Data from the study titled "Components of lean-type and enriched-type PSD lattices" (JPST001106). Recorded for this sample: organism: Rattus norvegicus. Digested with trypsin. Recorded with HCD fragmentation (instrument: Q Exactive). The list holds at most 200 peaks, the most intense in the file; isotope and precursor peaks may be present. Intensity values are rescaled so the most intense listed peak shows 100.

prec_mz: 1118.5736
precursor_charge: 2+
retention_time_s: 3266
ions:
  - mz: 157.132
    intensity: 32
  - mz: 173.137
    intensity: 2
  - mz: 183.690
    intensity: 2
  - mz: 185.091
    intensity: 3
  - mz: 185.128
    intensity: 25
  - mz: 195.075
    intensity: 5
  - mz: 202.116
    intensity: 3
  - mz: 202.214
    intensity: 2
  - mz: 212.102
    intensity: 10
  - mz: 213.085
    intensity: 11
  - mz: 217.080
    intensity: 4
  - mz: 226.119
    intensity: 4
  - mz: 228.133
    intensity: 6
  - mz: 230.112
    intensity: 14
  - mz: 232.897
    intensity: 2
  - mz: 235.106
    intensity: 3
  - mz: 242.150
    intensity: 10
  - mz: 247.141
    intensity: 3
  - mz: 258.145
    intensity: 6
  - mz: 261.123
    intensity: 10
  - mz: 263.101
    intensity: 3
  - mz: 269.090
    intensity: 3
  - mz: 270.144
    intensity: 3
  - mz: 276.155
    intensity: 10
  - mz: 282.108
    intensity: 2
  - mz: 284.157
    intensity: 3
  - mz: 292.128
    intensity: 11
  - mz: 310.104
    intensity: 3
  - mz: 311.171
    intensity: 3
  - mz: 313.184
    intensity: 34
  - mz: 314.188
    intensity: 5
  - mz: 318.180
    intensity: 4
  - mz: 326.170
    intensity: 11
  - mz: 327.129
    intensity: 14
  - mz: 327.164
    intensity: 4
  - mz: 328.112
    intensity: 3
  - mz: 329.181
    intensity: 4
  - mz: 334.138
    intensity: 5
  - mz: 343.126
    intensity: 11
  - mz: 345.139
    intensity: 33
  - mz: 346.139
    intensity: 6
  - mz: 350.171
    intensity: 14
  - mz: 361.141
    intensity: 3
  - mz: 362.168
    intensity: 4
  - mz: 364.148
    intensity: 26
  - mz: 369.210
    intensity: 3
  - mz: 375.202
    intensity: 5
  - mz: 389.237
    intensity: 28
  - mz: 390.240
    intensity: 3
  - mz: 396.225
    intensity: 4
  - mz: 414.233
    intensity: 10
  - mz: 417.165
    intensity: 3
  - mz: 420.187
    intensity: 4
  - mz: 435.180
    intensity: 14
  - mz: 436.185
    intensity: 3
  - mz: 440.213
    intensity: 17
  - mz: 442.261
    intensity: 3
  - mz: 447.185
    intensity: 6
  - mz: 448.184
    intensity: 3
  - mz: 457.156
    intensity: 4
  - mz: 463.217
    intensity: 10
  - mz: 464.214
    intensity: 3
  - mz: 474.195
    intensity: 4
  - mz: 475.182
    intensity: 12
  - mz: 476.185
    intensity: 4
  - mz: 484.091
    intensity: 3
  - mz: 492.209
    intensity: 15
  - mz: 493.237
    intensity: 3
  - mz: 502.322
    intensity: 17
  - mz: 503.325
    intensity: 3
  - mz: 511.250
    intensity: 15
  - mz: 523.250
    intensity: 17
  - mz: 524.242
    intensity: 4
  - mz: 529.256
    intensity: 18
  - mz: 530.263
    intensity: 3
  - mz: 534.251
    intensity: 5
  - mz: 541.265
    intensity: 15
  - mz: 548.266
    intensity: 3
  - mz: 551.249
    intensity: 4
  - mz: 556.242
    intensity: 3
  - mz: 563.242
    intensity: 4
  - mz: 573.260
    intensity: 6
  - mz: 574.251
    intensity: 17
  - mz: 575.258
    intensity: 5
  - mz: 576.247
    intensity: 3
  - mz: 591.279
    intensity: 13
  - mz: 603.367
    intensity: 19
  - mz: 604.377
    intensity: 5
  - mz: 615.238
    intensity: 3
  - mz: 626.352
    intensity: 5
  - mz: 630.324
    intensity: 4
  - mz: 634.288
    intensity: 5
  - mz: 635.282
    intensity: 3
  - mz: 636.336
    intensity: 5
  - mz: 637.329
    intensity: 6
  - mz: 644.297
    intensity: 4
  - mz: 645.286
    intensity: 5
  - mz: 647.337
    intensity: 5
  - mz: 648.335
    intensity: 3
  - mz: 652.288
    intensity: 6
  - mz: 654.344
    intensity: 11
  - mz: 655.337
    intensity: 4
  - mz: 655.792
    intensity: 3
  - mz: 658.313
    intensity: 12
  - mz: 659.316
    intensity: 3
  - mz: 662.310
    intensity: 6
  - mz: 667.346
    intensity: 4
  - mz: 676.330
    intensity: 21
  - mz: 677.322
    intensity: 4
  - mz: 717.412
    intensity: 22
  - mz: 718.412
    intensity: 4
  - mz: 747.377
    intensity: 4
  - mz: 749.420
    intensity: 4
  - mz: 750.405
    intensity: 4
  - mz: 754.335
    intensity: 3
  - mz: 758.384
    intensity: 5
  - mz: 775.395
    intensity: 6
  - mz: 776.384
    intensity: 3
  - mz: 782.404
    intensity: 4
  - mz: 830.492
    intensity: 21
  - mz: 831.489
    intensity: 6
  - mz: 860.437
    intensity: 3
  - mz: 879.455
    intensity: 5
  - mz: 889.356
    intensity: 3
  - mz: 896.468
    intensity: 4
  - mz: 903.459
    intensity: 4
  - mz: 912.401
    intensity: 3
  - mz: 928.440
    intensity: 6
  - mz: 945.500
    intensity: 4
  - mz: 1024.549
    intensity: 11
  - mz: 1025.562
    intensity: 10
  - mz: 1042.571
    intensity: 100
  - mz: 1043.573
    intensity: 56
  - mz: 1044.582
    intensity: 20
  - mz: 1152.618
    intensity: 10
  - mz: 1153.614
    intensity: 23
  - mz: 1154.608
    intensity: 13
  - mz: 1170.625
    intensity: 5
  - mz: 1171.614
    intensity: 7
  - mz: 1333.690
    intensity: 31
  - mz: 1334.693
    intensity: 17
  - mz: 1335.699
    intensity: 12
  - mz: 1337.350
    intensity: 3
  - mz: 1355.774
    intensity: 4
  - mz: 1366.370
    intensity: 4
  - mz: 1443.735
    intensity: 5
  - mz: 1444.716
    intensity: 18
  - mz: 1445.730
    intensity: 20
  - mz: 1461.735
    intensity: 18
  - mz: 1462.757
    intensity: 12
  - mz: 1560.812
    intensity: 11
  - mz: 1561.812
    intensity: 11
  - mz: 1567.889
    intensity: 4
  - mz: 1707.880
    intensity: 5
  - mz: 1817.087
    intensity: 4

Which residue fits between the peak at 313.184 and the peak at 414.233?
The interval measures 101.049 and matches threonine (T), residue mass 101.048.

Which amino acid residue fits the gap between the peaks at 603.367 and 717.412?
gap=114.045; residue=asparagine (N); residue mass=114.043

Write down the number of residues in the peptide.
19 residues.

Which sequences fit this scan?
AIQTDFVQYQPDLNTILEK
Match probability: 0.99

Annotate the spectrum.
a2 (157.132) | int PD-CO (185.091) | b2 (185.128) | int QT-CO (202.116) | int QT-H2O (212.102) | int PD (213.085) | int TD (217.080) | int QP (226.119) | int VQ (228.133) | int QT (230.112) | int DF-CO (235.106) | int IQ (242.150) | int FV (247.141) | y2-H2O (258.145) | int DF (263.101) | y2 (276.155) | int QY (292.128) | int LNT-H2O (311.171) | b3 (313.184) | b3 13C (314.188) | int PDL (326.170) | int QTD-H2O (327.129) | int LNT (329.181) | int QTD (345.139) | int TDF-H2O (346.139) | int DFV (362.168) | int TDF (364.148) | int FVQ (375.202) | y3 (389.237) | y3 13C (390.240) | b4-H2O (396.225) | b4 (414.233) | int QYQ (420.187) | int PDLN (440.213) | int LNTI (442.261) | int TDFV (463.217) | int QTDF (492.209) | y4 (502.322) | y4 13C (503.325) | b5-H2O (511.250) | b5 (529.256) | b5 13C (530.263) | y5 (603.367) | a6 (648.335) | int PDLNTI (654.344) | b6-H2O (658.313) | b6-H2O 13C (659.316) | y11²⁺ (667.346) | b6 (676.330) | y6 (717.412) | y6 13C (718.412) | b7 (775.395) | y7 (830.492) | y7 13C (831.489) | b8 (903.459) | y9-H2O (1024.549) | y9 (1042.571) | y9 13C (1043.573) | y9 13C2 (1044.582) | y10-H2O (1152.618) | y10-NH3 (1153.614) | y10-NH3 13C (1154.608) | y10 (1170.625) | y11 (1333.690) | y11 13C (1334.693) | y11 13C2 (1335.699) | y12-H2O (1443.735) | y12-NH3 (1444.716) | y12-NH3 13C (1445.730) | y12 (1461.735) | y13 (1560.812) | y13 13C (1561.812) | y14 (1707.880)

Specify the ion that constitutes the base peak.
The peak at m/z 1042.571 is y9: the last 9 residues (PDLNTILEK), charge 1+.

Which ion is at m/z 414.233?
m/z 414.233 corresponds to b4, i.e. the first 4 residues (AIQT), charge 1+.

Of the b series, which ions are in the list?
b2, b3, b4, b5, b6, b7 and b8.